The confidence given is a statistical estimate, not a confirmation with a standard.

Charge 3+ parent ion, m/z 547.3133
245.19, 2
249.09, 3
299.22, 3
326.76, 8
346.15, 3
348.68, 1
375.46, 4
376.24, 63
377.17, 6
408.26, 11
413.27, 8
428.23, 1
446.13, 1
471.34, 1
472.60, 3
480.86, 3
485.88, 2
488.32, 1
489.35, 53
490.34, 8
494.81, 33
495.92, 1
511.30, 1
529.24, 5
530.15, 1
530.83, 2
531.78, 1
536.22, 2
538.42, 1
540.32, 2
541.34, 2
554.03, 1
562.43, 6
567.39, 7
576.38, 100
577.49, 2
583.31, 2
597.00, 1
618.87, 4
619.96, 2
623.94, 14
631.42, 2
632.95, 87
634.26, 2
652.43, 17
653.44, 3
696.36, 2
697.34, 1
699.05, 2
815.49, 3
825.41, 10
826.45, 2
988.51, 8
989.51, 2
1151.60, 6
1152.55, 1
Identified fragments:
- 376.24: y1 +K[TMT6plex]
- 489.35: y2 +I
- 652.43: y3 +Y
- 326.76: y3++
- 815.49: y4 +Y
- 408.26: y4++
- 529.24: y6++ +LE
- 583.31: b5
- 696.36: b6 +L
- 825.41: b7 +E
- 413.27: b7++
- 988.51: b8 +Y
- 494.81: b8++
- 1151.60: b9 +Y
- 576.38: b9++
- 632.95: b10++ +I
- 567.39: b9-H2O++
- 623.94: b10-H2O++
- 377.17: y1 iso1
- 490.34: y2 iso1
- 653.44: y3 iso1
- 697.34: b6 iso1
- 826.45: b7 iso1
- 989.51: b8 iso1
- 1152.55: b9 iso1
Shortlist: {"SRPELLEYYIK[TMT6plex]": "almost certain, 99%"}
PTMs: a TMT 6/10/11-plex tag on K11
Molecular formula: C74[13C]4H123N16[15N]O21
Calculated mass: 1638.9184 Da
Precursor error: -0.2 ppm
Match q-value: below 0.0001
Protein match: E3 ubiquitin/ISG15 ligase TRIM25 (TRIM25, Q14258)
Residues: 448-458
Taxon: Homo sapiens

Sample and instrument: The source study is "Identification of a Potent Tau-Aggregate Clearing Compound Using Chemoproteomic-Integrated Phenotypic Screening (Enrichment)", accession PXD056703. The sample was taken from Homo sapiens. Experimental condition: strain: SH-SY5Y; material: cell lysate; extract: streptavidin enrichment of probe-labelled proteins. Enzymatic digestion was performed using trypsin. Instrument = Orbitrap Fusion Lumos; fragmentation = CID. Expect fragment mass errors of up to 0.5 m/z.